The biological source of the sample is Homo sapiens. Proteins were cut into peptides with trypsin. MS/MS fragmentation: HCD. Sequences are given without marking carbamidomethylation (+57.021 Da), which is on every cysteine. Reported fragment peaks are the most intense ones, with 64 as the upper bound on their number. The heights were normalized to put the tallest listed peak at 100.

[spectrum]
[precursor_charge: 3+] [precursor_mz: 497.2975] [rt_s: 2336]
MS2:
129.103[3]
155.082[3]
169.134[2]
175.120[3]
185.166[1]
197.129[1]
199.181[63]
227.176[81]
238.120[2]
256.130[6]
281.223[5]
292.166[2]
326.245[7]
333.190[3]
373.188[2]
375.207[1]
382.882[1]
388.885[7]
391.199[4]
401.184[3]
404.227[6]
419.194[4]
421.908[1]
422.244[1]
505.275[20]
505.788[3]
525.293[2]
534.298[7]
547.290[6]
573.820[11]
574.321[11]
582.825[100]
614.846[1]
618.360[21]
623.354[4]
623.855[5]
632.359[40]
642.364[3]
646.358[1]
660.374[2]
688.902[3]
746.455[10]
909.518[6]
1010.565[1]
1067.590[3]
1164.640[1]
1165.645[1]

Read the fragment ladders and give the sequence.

Precursor: m/z 497.2975; charge: 3+; neutral mass: 1488.871 Da.

Reading the y ions from the C-terminus, with water plus a proton (19.018) as the start:
y1 175.120: +156.102 = R
y3 333.190: +158.070 = a gap that fits A + S, or G + T (order open)
y4 404.227: +71.037 = A
y5 505.275: +101.048 = T
y6 618.360: +113.085 = L/I
y7 746.455: +128.095 = K
y8 909.518: +163.063 = Y
y9 1010.565: +101.047 = T
y10 1067.590: +57.025 = G
y11 1164.640: +97.050 = P
From the last y ion to the whole peptide (MH+): 325.24 = a gap (residues unknown)

The b series goes from the N-terminus, and its starting value is a proton (1.007):
b2 227.176: +226.169 = tentatively L/I + L/I
b3 326.245: +99.069 = V

Sequence with mass gaps: <226.169>VPGTYKLTA<158.070>R. I and L are not distinguished.

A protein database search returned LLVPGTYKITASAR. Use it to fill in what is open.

226.169 = LL (calculated 226.168)
158.070 = SA (calculated 158.069)
Its calculated mass is 1488.866 Da, and the precursor gives 1488.871.

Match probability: 99%
Ion assignments: 582.825 is y11(2+), 227.176 is b2, 199.181 is a2, 632.359 is y12(2+), 618.360 is y6, 505.275 is y5, 574.321 is y11-18(2+) iso1, 573.820 is y11-18(2+), 746.455 is y7, 388.885 is y11(3+), 326.245 is b3, 534.298 is y10(2+), 404.227 is y4, 256.130 is internal PGT, 909.518 is y8, 547.290 is internal PGTYK, 623.855 is y12-18(2+) iso1, 623.354 is y12-18(2+), 419.194 is internal PGTY, 333.190 is y3, 1067.590 is y10, 175.120 is y1, 688.902 is y13(2+), 505.788 is y9(2+), 155.082 is internal PG, 660.374 is internal PGTYKI, 238.120 is internal PGT-18, 292.166 is internal YK, 525.293 is y10-18(2+), 169.134 is internal VP-28, 197.129 is internal VP, 422.244 is y12(3+) iso1, 421.908 is y12(3+), 1165.645 is y11 iso1, 1164.640 is y11, 1010.565 is y9